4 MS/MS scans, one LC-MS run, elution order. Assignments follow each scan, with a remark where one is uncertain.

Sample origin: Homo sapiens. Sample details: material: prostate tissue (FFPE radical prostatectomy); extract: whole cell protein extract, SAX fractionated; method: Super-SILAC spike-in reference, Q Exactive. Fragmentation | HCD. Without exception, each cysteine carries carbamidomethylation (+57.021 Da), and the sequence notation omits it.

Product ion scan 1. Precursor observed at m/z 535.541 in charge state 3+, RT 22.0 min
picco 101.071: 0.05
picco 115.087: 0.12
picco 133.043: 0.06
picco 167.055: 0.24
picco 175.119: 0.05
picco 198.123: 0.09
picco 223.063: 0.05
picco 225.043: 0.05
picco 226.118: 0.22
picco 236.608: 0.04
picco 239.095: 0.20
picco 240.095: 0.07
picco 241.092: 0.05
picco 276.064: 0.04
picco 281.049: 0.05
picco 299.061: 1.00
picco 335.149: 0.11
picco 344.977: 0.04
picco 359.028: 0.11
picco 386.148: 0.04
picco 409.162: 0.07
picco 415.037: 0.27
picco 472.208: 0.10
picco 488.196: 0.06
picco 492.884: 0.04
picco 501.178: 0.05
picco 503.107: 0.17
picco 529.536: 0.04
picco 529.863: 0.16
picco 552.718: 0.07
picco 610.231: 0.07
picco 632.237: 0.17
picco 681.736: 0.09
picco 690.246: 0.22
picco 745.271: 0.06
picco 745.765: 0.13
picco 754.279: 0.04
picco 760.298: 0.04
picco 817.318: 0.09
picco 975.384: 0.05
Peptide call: PQCDEGTGQCHCR
Posterior probability: 99%
Assignments:
picco 101.071: 0.05 <Imm-Q>
picco 115.087: 0.12 <?>
picco 133.043: 0.06 <Imm-C(cam)>
picco 167.055: 0.24 <?>
picco 175.119: 0.05 <y1>
picco 198.123: 0.09 <a2>
picco 223.063: 0.05 <?>
picco 225.043: 0.05 <?>
picco 226.118: 0.22 <b2>
picco 236.608: 0.04 <y3²⁺>
picco 239.095: 0.20 <?>
picco 240.095: 0.07 <?>
picco 241.092: 0.05 <?>
picco 276.064: 0.04 <CD internal>
picco 281.049: 0.05 <?>
picco 299.061: 1.00 <?>
picco 335.149: 0.11 <y2>
picco 344.977: 0.04 <?>
picco 359.028: 0.11 <?>
picco 386.148: 0.04 <b3>
picco 409.162: 0.07 <y6²⁺>
picco 415.037: 0.27 <?>
picco 472.208: 0.10 <y3>
picco 488.196: 0.06 <y8²⁺>
picco 492.884: 0.04 <?>
picco 501.178: 0.05 <b4>
picco 503.107: 0.17 <?>
picco 529.536: 0.04 <precursor-H2O³⁺>
picco 529.863: 0.16 <precursor-NH3³⁺>
picco 552.718: 0.07 <y9²⁺>
picco 610.231: 0.07 <y10²⁺>
picco 632.237: 0.17 <y4>
picco 681.736: 0.09 <y11-NH3²⁺>
picco 690.246: 0.22 <y11²⁺>
picco 745.271: 0.06 <y12-H2O²⁺>
picco 745.765: 0.13 <y12-NH3²⁺>
picco 754.279: 0.04 <y12²⁺>
picco 760.298: 0.04 <y5>
picco 817.318: 0.09 <y6>
picco 975.384: 0.05 <y8>

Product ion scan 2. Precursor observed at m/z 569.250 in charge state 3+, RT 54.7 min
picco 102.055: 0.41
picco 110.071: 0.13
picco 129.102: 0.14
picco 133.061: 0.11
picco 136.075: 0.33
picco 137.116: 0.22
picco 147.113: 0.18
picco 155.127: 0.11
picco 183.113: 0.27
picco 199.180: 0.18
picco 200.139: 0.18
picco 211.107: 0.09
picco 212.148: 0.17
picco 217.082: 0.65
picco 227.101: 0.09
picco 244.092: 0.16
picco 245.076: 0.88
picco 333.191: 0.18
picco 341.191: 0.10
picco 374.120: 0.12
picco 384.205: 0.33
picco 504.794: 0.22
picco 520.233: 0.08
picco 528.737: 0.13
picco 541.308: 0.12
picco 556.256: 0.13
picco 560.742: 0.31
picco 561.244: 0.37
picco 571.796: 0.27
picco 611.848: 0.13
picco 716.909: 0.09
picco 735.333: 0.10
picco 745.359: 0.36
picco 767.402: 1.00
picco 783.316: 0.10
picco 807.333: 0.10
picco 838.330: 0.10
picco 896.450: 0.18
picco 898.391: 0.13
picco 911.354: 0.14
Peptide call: Q(+0.98)SFTKGCESCEFPK
Posterior probability: 25%
Competing matches: QSFTKGCESCEFPK at M+1 (20%); other (55%)
The extra dalton could be deamidation or an isotope peak.
Assignments for the leading candidate:
picco 102.055: 0.41 <a1>
picco 110.071: 0.13 <?>
picco 129.102: 0.14 <y1-H2O>
picco 133.061: 0.11 <?>
picco 136.075: 0.33 <?>
picco 137.116: 0.22 <?>
picco 147.113: 0.18 <y1>
picco 155.127: 0.11 <?>
picco 183.113: 0.27 <?>
picco 199.180: 0.18 <?>
picco 200.139: 0.18 <?>
picco 211.107: 0.09 <?>
picco 212.148: 0.17 <?>
picco 217.082: 0.65 <b2>
picco 227.101: 0.09 <?>
picco 244.092: 0.16 <?>
picco 245.076: 0.88 <?>
picco 333.191: 0.18 <?>
picco 341.191: 0.10 <?>
picco 374.120: 0.12 <?>
picco 384.205: 0.33 <?>
picco 504.794: 0.22 <?>
picco 520.233: 0.08 <?>
picco 528.737: 0.13 <?>
picco 541.308: 0.12 <?>
picco 556.256: 0.13 <?>
picco 560.742: 0.31 <?>
picco 561.244: 0.37 <?>
picco 571.796: 0.27 <?>
picco 611.848: 0.13 <?>
picco 716.909: 0.09 <?>
picco 735.333: 0.10 <?>
picco 745.359: 0.36 <?>
picco 767.402: 1.00 <?>
picco 783.316: 0.10 <?>
picco 807.333: 0.10 <?>
picco 838.330: 0.10 <?>
picco 896.450: 0.18 <?>
picco 898.391: 0.13 <?>
picco 911.354: 0.14 <?>

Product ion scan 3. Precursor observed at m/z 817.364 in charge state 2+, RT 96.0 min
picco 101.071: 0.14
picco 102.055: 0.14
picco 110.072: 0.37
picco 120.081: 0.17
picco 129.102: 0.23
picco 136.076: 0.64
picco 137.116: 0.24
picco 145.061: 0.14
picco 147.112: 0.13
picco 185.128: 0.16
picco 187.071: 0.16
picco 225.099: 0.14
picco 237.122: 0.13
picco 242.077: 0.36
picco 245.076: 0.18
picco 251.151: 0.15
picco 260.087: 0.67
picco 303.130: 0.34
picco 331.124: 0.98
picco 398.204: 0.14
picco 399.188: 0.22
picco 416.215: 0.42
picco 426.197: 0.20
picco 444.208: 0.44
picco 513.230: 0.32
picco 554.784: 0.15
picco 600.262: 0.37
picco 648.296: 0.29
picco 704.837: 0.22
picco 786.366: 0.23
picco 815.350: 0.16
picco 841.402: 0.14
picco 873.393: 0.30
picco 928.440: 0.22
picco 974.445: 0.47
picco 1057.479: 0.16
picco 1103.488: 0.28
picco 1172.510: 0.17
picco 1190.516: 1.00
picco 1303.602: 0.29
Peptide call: GSDALSETSSVSHIED
Posterior probability: 99%
Assignments:
picco 101.071: 0.14 <?>
picco 102.055: 0.14 <Imm-E>
picco 110.072: 0.37 <Imm-H>
picco 120.081: 0.17 <?>
picco 129.102: 0.23 <?>
picco 136.076: 0.64 <?>
picco 137.116: 0.24 <?>
picco 145.061: 0.14 <b2>
picco 147.112: 0.13 <?>
picco 185.128: 0.16 <AL internal>
picco 187.071: 0.16 <DA internal>
picco 225.099: 0.14 <SH internal>
picco 237.122: 0.13 <?>
picco 242.077: 0.36 <b3-H2O>
picco 245.076: 0.18 <y2-H2O>
picco 251.151: 0.15 <HI internal>
picco 260.087: 0.67 <b3>
picco 303.130: 0.34 <a4>
picco 331.124: 0.98 <b4>
picco 398.204: 0.14 <?>
picco 399.188: 0.22 <?>
picco 416.215: 0.42 <a5>
picco 426.197: 0.20 <b5-H2O>
picco 444.208: 0.44 <b5>
picco 513.230: 0.32 <y4>
picco 554.784: 0.15 <?>
picco 600.262: 0.37 <y5>
picco 648.296: 0.29 <?>
picco 704.837: 0.22 <?>
picco 786.366: 0.23 <y7>
picco 815.350: 0.16 <?>
picco 841.402: 0.14 <?>
picco 873.393: 0.30 <y8>
picco 928.440: 0.22 <?>
picco 974.445: 0.47 <y9>
picco 1057.479: 0.16 <?>
picco 1103.488: 0.28 <y10>
picco 1172.510: 0.17 <y11-H2O>
picco 1190.516: 1.00 <y11>
picco 1303.602: 0.29 <y12>

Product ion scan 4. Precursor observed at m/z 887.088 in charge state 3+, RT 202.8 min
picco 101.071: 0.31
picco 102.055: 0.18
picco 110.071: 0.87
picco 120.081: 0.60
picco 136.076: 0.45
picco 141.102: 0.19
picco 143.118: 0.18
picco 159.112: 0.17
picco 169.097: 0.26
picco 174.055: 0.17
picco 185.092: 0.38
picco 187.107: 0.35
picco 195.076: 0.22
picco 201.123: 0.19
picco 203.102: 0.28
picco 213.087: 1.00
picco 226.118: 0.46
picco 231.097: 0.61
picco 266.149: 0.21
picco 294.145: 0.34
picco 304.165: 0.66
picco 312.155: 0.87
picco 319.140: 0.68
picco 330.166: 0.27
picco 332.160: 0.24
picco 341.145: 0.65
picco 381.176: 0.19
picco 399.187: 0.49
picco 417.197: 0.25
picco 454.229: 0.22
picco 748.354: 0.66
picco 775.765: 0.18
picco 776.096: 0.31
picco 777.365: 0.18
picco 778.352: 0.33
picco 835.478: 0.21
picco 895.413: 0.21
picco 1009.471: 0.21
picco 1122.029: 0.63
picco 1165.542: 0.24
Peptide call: ETVSPQDIVQDAIHNFSPAYQHY
Posterior probability: 90%
Assignments:
picco 101.071: 0.31 <Imm-Q>
picco 102.055: 0.18 <a1>
picco 110.071: 0.87 <Imm-H>
picco 120.081: 0.60 <Imm-F>
picco 136.076: 0.45 <Imm-Y>
picco 141.102: 0.19 <PA-CO internal>
picco 143.118: 0.18 <?>
picco 159.112: 0.17 <VS-CO internal>
picco 169.097: 0.26 <PA internal>
picco 174.055: 0.17 <?>
picco 185.092: 0.38 <SP internal>
picco 187.107: 0.35 <VS internal>
picco 195.076: 0.22 <?>
picco 201.123: 0.19 <TV internal>
picco 203.102: 0.28 <a2>
picco 213.087: 1.00 <b2-H2O>
picco 226.118: 0.46 <PQ internal>
picco 231.097: 0.61 <b2>
picco 266.149: 0.21 <?>
picco 294.145: 0.34 <?>
picco 304.165: 0.66 <?>
picco 312.155: 0.87 <b3-H2O>
picco 319.140: 0.68 <y2>
picco 330.166: 0.27 <b3>
picco 332.160: 0.24 <FSP internal>
picco 341.145: 0.65 <PQD internal>
picco 381.176: 0.19 <?>
picco 399.187: 0.49 <b4-H2O>
picco 417.197: 0.25 <b4>
picco 454.229: 0.22 <PQDI internal>
picco 748.354: 0.66 <?>
picco 775.765: 0.18 <?>
picco 776.096: 0.31 <?>
picco 777.365: 0.18 <y20³⁺>
picco 778.352: 0.33 <y6>
picco 835.478: 0.21 <?>
picco 895.413: 0.21 <y15²⁺>
picco 1009.471: 0.21 <y17²⁺>
picco 1122.029: 0.63 <y19²⁺>
picco 1165.542: 0.24 <y20²⁺>